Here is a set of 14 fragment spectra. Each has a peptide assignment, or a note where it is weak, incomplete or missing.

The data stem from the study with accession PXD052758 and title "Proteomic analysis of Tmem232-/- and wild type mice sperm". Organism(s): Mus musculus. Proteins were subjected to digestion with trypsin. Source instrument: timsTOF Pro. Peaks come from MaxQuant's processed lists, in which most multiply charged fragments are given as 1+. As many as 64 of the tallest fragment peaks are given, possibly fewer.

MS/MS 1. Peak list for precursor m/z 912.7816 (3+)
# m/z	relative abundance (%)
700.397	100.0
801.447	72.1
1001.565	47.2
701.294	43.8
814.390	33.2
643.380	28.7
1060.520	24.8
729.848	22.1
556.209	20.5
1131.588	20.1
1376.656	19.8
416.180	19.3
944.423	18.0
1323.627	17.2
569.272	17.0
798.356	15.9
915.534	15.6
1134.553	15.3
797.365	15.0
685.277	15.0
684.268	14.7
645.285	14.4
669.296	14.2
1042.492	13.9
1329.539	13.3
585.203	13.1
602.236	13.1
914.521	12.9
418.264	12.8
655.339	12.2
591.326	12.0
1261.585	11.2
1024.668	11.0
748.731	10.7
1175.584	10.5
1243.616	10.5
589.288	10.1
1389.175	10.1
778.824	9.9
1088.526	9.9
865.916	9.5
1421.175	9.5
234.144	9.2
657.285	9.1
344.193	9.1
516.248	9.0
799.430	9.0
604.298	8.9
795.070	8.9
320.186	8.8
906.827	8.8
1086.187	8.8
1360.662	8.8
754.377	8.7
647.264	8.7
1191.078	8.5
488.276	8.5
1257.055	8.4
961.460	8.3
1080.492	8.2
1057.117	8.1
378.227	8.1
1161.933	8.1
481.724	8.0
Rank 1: QGAAC(cam)NVLFVNSVDMESLTGPQAISK - 99%
PTMs: carbamidomethylation on C5
Formula: C116H190N32O40S2
Cleavages seen: 14 of 25
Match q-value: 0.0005
Taxon: Mus musculus
Stretches of unproven order: Q1-N6, N11-S12, D14-E16, P21-Q22, A23-I24, S25-K26
Peak assignments:
ion	m/z
y2	234.144
y4	418.264
y6	643.380
y7	700.397
y8	801.447
y9	914.521
y10	1001.565
y13	1376.656
b6	602.236
b7	701.294
b8	814.390
b9	961.460
b10	1060.520
b12	1261.585
b13	1360.662
y12-H2O	1243.616
y14-NH3++	729.848
b6-NH3	585.203
b7-NH3	684.268
b8-NH3	797.365
b9-NH3	944.423

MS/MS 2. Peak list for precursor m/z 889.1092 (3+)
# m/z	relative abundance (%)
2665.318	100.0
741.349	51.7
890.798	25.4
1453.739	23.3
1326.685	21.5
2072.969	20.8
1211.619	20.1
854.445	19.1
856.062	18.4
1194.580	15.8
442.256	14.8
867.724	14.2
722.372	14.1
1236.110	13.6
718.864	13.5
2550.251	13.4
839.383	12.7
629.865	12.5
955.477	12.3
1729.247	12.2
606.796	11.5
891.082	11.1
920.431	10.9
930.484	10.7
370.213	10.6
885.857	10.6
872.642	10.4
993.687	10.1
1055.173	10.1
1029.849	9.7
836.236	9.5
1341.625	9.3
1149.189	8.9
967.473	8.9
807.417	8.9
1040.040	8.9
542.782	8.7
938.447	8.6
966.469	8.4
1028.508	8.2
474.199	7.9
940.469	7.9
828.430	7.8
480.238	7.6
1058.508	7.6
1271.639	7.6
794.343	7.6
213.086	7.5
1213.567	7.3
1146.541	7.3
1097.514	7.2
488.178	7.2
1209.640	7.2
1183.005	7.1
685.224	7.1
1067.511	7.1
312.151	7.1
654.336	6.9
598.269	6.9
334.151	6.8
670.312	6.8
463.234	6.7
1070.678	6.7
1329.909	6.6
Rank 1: VPDPALEESFQQLQQTLAEEQHK - 98%
PTMs: none
Formula: C116H181N31O41
Cleavages seen: 12 of 22
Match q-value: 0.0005
Taxon: Mus musculus
Stretches of unproven order: V1-D3, P4-A5, E8-S9, F10-Q11, E19-K23
Peak assignments:
ion	m/z
y5	670.312
y6	741.349
y7	854.445
y8	955.477
y10	1211.619
y17	2072.969
b3	312.151
b5	480.238
b7	722.372
b9	938.447
b11	1213.567
b12	1341.625
y10-NH3	1194.580
y11-NH3++	654.336
b9-H2O	920.431
b10-H2O	1067.511

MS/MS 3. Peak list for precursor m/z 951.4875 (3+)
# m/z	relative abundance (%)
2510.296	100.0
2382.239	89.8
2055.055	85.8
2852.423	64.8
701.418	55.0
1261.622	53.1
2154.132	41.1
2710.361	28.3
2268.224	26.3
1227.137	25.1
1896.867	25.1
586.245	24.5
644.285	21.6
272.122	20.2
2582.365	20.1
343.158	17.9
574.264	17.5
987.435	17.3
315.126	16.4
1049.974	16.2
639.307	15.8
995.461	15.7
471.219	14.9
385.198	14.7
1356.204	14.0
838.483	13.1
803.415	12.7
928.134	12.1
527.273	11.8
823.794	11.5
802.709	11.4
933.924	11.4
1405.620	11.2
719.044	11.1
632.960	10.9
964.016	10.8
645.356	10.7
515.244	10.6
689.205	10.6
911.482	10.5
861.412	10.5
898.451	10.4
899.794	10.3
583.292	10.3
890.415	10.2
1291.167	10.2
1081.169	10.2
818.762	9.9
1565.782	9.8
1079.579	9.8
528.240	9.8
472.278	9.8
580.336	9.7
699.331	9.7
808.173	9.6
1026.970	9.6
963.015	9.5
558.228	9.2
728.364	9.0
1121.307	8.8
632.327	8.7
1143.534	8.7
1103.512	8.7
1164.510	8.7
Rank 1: AAEAGADLVMLDNFKPEELHPTAATLK - 90%
PTMs: none
Formula: C126H202N32O41S
Cleavages seen: 10 of 26
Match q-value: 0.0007
Taxon: Mus musculus
Stretches of unproven order: M10-L19, P21-K27
Peak assignments:
ion	m/z
y7	701.418
y8	838.483
y18	2055.055
y19	2154.132
y21	2382.239
y22++	1227.137
y23	2510.296
y24++	1291.167
y25	2710.361
b3	272.122
b4	343.158
b6	471.219
b7	586.245
b8	699.331
internal AGAD	315.126

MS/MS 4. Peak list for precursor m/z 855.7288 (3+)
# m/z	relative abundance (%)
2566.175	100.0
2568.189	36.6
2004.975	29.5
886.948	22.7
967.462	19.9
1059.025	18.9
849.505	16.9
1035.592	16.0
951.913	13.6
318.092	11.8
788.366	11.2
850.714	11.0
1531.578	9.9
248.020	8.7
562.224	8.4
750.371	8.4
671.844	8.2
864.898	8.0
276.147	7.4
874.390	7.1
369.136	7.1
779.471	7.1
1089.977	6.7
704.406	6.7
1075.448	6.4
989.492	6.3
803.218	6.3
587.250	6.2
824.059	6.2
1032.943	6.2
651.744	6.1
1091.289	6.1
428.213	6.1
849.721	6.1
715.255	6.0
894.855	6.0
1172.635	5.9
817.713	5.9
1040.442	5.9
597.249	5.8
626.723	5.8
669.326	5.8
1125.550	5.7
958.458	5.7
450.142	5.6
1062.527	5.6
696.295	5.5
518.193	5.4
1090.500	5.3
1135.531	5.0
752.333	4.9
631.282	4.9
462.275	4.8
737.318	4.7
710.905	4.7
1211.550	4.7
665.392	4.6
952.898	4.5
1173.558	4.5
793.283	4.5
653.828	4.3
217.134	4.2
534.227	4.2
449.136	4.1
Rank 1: DSDMLAC(cam)HNYWHWALYLIEK - 90%
PTMs: carbamidomethylation on C7
Formula: C118H165N29O32S2
Cleavages seen: 8 of 19
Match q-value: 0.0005
Taxon: Mus musculus
Stretches of unproven order: D1-D3, A6-C7, H8-W11, A14-L15, Y16-K20
Peak assignments:
ion	m/z
y5	665.392
y7	849.505
y8	1035.592
y9	1172.635
y13++	886.948
y16++	1059.025
b3	318.092
b4	449.136
b5	562.224
b7	793.283
y14-NH3++	958.458
y18-NH3++	1173.558
prec-H2O+++	849.721
internal AC(cam)H	369.136

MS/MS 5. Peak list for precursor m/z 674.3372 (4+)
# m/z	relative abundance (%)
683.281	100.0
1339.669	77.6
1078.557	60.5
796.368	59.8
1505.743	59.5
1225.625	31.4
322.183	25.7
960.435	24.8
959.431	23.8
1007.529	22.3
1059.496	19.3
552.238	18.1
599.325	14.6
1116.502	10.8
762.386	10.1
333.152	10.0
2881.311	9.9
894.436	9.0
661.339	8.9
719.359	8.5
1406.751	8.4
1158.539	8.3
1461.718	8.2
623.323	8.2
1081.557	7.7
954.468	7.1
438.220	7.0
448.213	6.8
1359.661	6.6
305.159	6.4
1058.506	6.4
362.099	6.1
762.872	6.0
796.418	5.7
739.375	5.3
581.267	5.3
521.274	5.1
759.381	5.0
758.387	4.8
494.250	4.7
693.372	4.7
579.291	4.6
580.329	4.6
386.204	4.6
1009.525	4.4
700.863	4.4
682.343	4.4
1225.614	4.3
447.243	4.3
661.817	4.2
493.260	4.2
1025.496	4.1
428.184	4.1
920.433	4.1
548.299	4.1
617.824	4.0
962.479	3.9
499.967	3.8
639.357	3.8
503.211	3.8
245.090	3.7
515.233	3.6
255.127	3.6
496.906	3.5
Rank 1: ADKAELEHIAFNPSLVYLMDDFR - 99%
PTMs: none
Formula: C122H184N30O37S
Cleavages seen: 12 of 22
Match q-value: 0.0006
Taxon: Mus musculus
Stretches of unproven order: A1-A4, E5-H8, P13-S14, D20-R23
Peak assignments:
ion	m/z
y4	552.238
y5	683.281
y6	796.368
y7	959.431
y8	1058.506
b4	386.204
b8	894.436
b9	1007.529
b10	1078.557
b11	1225.625
b12	1339.669
b14++	762.386
y2-NH3	305.159
y17-NH3++	1025.496
b12-H2O++	661.339
b12-NH3++	661.817
b14-H2O	1505.743
y7 isotope	960.435

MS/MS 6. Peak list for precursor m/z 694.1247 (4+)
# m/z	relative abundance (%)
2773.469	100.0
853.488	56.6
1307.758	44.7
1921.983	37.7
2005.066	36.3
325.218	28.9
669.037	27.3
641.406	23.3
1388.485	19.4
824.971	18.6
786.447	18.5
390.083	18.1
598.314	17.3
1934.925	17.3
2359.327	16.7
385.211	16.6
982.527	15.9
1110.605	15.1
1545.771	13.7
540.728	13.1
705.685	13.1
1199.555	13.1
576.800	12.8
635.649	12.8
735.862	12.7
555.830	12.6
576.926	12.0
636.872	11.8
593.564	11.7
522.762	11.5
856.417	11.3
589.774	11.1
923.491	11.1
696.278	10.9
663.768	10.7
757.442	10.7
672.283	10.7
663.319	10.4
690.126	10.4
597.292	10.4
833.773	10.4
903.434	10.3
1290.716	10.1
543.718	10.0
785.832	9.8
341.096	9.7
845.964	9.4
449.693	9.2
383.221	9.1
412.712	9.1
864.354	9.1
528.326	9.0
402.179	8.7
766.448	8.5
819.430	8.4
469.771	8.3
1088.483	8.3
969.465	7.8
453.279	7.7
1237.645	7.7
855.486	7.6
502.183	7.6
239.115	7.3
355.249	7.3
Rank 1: DDSVKPKPEEDVKPVKEPDIRPQK - 90%
PTMs: none
Formula: C121H201N33O41
Cleavages seen: 8 of 23
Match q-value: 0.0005
Taxon: Mus musculus
Stretches of unproven order: D1-V4, K5-E10, D11-V15, P18-D19, R21-P22, Q23-K24
Peak assignments:
ion	m/z
y4	528.326
y5	641.406
y7	853.488
y8	982.527
y9	1110.605
y14++	824.971
y20+++	786.447
b22+++	833.773
prec	2773.469

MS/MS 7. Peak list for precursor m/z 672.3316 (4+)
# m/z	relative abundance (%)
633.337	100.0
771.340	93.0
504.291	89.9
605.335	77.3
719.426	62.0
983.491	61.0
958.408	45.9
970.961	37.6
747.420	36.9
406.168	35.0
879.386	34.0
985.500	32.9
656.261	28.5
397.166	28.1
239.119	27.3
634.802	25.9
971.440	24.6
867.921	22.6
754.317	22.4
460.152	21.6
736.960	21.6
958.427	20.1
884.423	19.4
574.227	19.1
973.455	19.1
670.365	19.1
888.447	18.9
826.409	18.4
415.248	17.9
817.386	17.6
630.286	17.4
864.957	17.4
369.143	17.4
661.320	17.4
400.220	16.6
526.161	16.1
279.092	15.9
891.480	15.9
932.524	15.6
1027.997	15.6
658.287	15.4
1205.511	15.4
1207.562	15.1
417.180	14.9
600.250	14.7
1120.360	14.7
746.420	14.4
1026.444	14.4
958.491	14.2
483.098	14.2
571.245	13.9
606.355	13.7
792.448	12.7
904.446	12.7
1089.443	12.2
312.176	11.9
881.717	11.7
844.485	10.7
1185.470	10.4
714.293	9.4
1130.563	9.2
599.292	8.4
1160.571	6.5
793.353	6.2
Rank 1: RFTVELPDC(cam)SLTHFVLGDATDHR - 90%
PTMs: carbamidomethylation on C9
Formula: C117H180N34O37S
Cleavages seen: 10 of 22
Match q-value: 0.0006
Taxon: Mus musculus
Stretches of unproven order: R1-V4, P7-D8, C9-H13, G17-D18, A19-D21, H22-R23
Peak assignments:
ion	m/z
y2	312.176
y5	599.292
y7	771.340
y8	884.423
y9	983.491
y10	1130.563
y17++	970.961
b4	504.291
b5	633.337
b6	746.420
b8	958.491
y7-NH3	754.317
internal PDC(cam)S	460.152

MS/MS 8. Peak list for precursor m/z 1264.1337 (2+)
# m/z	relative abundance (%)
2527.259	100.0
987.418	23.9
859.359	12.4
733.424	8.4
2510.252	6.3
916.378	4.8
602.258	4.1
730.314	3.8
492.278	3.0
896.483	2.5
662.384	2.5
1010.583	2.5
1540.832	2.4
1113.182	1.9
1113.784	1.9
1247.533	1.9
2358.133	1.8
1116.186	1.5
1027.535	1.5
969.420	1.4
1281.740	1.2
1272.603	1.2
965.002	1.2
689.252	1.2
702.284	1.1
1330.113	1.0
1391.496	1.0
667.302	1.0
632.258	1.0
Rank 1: AVDGMQQEGAPYTGILYAGIMLTK - 90%
PTMs: none
Formula: C112H179N27O35S2
Cleavages seen: 11 of 23
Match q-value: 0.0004
Taxon: Mus musculus
Stretches of unproven order: A1-M5, P11-Y12, T13-L16, G19-I20, M21-K24
Peak assignments:
ion	m/z
y4	492.278
y6	662.384
y7	733.424
y8	896.483
y14	1540.832
y19++	1027.535
b6	602.258
b7	730.314
b8	859.359
b9	916.378
b10	987.418
b12	1247.533
b10-H2O	969.420
prec	2527.259

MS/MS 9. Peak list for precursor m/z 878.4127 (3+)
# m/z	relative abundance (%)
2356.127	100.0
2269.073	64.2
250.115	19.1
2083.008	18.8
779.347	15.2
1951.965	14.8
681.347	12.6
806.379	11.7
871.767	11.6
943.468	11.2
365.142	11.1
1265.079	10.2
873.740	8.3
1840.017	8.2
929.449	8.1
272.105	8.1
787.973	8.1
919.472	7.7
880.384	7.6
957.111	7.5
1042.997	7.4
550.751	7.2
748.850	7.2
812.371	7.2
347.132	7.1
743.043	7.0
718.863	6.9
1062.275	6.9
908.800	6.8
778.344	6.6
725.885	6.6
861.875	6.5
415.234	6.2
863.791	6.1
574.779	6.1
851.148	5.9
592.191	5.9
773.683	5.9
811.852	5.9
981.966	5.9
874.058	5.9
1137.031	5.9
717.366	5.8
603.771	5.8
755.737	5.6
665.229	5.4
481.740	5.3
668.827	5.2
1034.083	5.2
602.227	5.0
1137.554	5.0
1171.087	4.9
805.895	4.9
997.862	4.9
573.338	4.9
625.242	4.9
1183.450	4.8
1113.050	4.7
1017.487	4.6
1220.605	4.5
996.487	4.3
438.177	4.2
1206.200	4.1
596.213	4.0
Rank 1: NYSWMDIITIC(cam)KDTLPNYEEK - 90%
PTMs: carbamidomethylation on C11
Formula: C117H177N27O38S2
Cleavages seen: 6 of 20
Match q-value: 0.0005
Taxon: Mus musculus
Stretches of unproven order: N1-Y2, M5-I8, T9-L15, N17-K21
Peak assignments:
ion	m/z
y6	779.347
y13++	805.895
y17	2083.008
y18	2269.073
y19	2356.127
b3	365.142
b16	1951.965
b3-H2O	347.132
b5-NH3	665.229
b13-NH3++	812.371
a2	250.115

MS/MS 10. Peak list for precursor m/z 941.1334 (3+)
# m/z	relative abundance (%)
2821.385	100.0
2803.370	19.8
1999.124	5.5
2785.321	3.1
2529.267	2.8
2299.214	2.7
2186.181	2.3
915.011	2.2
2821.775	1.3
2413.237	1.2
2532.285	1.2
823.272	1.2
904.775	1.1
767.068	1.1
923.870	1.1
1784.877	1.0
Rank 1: EYDDNGEGITIFRPLHLANKFEDK - 60%
Peak assignments:
ion	m/z
y15++	915.011
y17	1999.124
y20	2299.214
y22	2529.267
b7	823.272
prec	2821.385

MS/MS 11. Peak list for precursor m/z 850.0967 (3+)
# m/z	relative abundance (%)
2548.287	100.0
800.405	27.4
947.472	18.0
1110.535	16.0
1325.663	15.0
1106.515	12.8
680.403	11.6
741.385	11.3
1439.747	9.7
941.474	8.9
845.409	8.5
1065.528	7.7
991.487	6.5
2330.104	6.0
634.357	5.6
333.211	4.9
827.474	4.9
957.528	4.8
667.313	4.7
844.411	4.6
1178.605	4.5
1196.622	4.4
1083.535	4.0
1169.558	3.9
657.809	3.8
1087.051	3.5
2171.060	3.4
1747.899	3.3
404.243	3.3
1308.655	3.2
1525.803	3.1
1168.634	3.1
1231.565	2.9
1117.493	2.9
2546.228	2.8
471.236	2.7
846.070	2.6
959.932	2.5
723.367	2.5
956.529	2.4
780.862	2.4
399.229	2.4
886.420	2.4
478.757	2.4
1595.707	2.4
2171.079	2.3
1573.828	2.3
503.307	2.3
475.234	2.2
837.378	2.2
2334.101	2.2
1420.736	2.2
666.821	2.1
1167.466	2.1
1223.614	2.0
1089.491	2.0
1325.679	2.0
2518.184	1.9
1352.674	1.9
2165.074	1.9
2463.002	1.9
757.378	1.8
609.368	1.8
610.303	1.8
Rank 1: EATRPSVPSGTLELYFPDHLYR - 90%
PTMs: none
Formula: C116H174N30O35
Cleavages seen: 7 of 21
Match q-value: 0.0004
Taxon: Mus musculus
Stretches of unproven order: E1-V7, P8-T11, P17-R22
Peak assignments:
ion	m/z
y6	800.405
y7	947.472
y8	1110.535
y9	1223.614
y10	1352.674
b7	741.385
b11	1083.535
b12	1196.622
b13	1325.663
b7-H2O	723.367
b11-H2O	1065.528
b12-H2O	1178.605
b13-NH3	1308.655
b14-H2O	1420.736
a12	1168.634
prec-NH3+++	844.411
prec	2548.287

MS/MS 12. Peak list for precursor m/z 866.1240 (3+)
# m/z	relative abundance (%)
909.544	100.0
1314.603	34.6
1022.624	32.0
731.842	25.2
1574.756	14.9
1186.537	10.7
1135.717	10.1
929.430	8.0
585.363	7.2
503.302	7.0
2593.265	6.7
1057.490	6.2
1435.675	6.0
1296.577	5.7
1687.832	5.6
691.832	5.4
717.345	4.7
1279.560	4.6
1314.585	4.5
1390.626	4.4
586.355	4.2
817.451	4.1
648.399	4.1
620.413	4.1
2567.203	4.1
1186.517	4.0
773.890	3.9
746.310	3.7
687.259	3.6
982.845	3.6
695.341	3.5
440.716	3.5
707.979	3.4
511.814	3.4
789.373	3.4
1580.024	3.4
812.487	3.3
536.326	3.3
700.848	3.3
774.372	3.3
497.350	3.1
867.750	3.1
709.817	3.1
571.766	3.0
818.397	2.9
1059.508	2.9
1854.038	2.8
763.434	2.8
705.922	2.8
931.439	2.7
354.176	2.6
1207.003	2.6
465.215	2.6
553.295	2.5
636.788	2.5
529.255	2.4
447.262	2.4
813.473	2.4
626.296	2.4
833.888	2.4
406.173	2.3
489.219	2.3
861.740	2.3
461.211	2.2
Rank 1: ALAKDEDWQEQFLIPNLPLIDK - 90%
PTMs: none
Formula: C120H186N28O36
Cleavages seen: 10 of 21
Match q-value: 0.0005
Taxon: Mus musculus
Stretches of unproven order: A1-D7, N16-L17, P18-K22
Peak assignments:
ion	m/z
y5	585.363
y7	812.487
y8	909.544
y9	1022.624
y9++	511.814
y10	1135.717
y12++	705.922
y15	1854.038
b8	929.430
b8++	465.215
b9	1057.490
b9++	529.255
b10	1186.537
b11	1314.603
b13	1574.756
b14	1687.832
y9-NH3++	503.302
b11-H2O	1296.577

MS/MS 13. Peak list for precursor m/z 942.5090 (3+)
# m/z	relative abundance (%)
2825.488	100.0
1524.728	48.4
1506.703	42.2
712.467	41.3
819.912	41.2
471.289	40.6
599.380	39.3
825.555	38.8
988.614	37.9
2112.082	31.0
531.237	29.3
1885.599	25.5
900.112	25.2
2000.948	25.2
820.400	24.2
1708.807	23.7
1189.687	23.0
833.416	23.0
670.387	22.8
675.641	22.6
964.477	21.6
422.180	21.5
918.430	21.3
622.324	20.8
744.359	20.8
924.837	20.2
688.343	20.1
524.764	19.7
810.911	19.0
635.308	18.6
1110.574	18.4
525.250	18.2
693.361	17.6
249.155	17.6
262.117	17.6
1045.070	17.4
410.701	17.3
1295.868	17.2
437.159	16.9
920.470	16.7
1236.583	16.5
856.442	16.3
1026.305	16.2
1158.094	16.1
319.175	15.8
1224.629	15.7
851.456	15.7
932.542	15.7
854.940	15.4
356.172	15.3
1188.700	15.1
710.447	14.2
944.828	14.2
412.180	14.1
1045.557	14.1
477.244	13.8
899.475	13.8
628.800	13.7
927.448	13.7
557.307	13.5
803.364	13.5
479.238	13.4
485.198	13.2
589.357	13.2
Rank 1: KHIQDAPEEFISELAEYLIKPLNK - 90%
PTMs: none
Formula: C130H205N31O39
Cleavages seen: 11 of 23
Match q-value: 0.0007
Taxon: Mus musculus
Stretches of unproven order: K1-D5, P7-E9, F10-E13, P21-K24
Peak assignments:
ion	m/z
y4	471.289
y5	599.380
y6	712.467
y7	825.555
y8	988.614
y10	1188.700
b5	622.324
b6	693.361
b9++	524.764
b13	1524.728
b15++	854.940
b17	2000.948
b13-H2O	1506.703
b14-NH3++	810.911
prec	2825.488
internal QDAP	412.180

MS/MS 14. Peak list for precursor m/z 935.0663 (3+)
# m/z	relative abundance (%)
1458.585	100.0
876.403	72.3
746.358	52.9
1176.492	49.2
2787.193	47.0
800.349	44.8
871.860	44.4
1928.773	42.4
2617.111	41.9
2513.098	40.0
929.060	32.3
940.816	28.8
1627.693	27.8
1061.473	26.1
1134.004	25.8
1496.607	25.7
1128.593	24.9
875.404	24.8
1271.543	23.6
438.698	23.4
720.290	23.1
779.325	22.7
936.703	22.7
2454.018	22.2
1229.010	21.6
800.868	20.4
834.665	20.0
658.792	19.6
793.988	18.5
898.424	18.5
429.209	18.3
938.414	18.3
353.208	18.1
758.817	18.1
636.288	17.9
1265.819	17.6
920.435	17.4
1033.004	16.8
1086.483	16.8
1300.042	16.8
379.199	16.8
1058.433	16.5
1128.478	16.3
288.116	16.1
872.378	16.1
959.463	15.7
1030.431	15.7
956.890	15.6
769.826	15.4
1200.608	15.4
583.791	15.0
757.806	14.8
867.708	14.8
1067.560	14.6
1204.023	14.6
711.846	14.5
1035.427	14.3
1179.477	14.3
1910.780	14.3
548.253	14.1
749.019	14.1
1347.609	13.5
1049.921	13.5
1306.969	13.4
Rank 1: GFSGAQGEHGEDGLDGLDGEEGFYGFR - 90%
PTMs: none
Formula: C121H167N33O45
Cleavages seen: 9 of 26
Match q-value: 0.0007
Taxon: Mus musculus
Stretches of unproven order: G1-F2, S3-Q6, G7-E8, H9-G10, E11-G16, G19-E20, G22-R27
Peak assignments:
ion	m/z
y6	746.358
y7	875.404
y9	1061.473
y10	1176.492
y17++	938.414
y19++	1035.427
y21++	1128.478
y25++	1300.042
b6	548.253
b16++	757.806
b17	1627.693
b18++	871.860
b20	1928.773
y7-H2O++	429.209
y11-H2O++	636.288
b15-H2O++	720.290
b16-H2O	1496.607
b20-H2O	1910.780
prec-H2O+++	929.060